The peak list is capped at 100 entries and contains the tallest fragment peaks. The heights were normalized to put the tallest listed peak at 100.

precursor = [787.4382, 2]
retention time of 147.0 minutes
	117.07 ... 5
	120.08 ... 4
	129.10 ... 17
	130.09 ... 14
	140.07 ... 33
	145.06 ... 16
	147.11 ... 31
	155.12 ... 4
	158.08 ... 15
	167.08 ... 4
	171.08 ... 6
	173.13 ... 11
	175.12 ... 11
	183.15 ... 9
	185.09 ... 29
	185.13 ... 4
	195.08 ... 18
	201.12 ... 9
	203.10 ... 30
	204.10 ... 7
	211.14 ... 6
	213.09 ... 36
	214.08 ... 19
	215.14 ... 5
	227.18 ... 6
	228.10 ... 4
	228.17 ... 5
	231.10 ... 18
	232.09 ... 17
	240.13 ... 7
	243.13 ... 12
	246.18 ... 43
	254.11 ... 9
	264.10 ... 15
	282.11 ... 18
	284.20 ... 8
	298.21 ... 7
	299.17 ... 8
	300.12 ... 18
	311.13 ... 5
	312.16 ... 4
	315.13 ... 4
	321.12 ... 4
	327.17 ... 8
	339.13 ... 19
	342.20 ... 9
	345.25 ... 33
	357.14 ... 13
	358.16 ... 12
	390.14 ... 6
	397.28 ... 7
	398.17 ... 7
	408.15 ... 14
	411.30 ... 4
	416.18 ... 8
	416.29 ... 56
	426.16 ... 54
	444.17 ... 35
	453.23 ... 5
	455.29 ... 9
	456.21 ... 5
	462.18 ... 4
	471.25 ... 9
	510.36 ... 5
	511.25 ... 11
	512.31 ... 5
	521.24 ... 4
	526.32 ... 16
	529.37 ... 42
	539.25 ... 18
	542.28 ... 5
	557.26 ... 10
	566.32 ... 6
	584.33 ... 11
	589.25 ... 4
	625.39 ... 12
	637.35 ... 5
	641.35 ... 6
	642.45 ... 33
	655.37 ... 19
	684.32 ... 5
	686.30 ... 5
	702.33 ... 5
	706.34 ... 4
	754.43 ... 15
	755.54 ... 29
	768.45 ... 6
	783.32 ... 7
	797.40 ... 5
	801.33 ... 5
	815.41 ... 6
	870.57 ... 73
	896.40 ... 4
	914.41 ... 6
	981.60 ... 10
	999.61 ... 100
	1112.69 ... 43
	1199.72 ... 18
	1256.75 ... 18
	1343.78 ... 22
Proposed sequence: ETSGSLEDLLLAVVK
Reliability: almost certain, 99%
Error: +0.5 ppm
Share of listed intensity explained: 64%
Bonds covered: 13 of 14
Species: Dicentrarchus labrax
Precursor neutral mass: 1572.862 Da
Order not fixed by the main ion series: E1-T2
Matched peaks:
internal-SG-CO: 117.07
y1-H2O: 129.10
y1-NH3: 130.09
internal-SG: 145.06
y1: 147.11
internal-SL-CO: 173.13
internal-LA: 185.13
internal-SL: 201.12
a2: 203.10
b2-H2O: 213.09
internal-SGS-H2O: 214.08
internal-LE-CO: 215.14
internal-LL: 227.18
y2-H2O: 228.17
b2: 231.10
internal-SGS: 232.09
internal-LE: 243.13
y2: 246.18
internal-LAV: 284.20
internal-LLA: 298.21
b3-H2O: 300.12
internal-DLL: 342.20
y3: 345.25
b4-H2O: 357.14
internal-LED: 358.16
internal-LLAV: 397.28
internal-LLLA: 411.30
y4: 416.29
b5-H2O: 444.17
internal-DLLL: 455.29
b5: 462.18
internal-LEDL: 471.25
y5: 529.37
b6-H2O: 557.26
y6: 642.45
b7-H2O: 686.30
y7: 755.54
b8-H2O: 801.33
y8: 870.57
b9-H2O: 914.41
y9-H2O: 981.60
y9: 999.61
y10: 1112.69
y11: 1199.72
y12: 1256.75
y13: 1343.78

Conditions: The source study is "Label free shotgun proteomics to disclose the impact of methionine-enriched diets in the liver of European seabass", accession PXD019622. Taxonomy: Dicentrarchus labrax. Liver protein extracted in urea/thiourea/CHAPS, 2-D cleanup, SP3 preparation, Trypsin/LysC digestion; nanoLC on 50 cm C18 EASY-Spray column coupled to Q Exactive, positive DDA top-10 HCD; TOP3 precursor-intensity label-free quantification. The sample: material: liver; time: 85 days of feeding. Digestion enzyme: trypsin. Spectrometer: Q Exactive.